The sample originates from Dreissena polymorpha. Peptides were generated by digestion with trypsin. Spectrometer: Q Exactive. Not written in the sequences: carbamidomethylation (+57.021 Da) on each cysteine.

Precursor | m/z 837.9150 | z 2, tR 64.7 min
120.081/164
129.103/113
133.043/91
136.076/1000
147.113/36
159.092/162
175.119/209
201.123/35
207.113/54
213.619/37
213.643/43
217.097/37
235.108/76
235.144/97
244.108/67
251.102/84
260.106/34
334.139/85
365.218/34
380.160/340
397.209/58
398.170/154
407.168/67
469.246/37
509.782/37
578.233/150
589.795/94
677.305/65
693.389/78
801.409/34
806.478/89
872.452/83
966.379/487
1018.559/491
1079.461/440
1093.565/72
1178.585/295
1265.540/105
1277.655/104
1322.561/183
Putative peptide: FSYVCPDIAKEFAK 99%
Modifications: only the fixed ones
Error: +1.9 ppm
Matched intensity: 59%
Bond coverage: 8 of 13
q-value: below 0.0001
Measured neutral mass: 1673.815 Da
Order taken from the database: F1-S2, P6-D7, A9-E11, F12-A13
Peak identities:
120.081/164 F immonium
129.103/113 y1-H2O
133.043/91 C(cam) immonium
136.076/1000 Y immonium
147.113/36 y1
159.092/162 none
175.119/209 none
201.123/35 y2-NH3
207.113/54 a2
213.619/37 none
213.643/43 none
217.097/37 b2-H2O
235.108/76 b2
235.144/97 none
244.108/67 none
251.102/84 int. SY
260.106/34 int. VC
334.139/85 none
365.218/34 y3
380.160/340 b3-H2O
397.209/58 int. PDIA
398.170/154 b3
407.168/67 none
469.246/37 none
509.782/37 y9²⁺
578.233/150 none
589.795/94 y10²⁺
677.305/65 none
693.389/78 y6
801.409/34 none
806.478/89 y7
872.452/83 none
966.379/487 none
1018.559/491 y9
1079.461/440 none
1093.565/72 none
1178.585/295 y10
1265.540/105 none
1277.655/104 y11
1322.561/183 none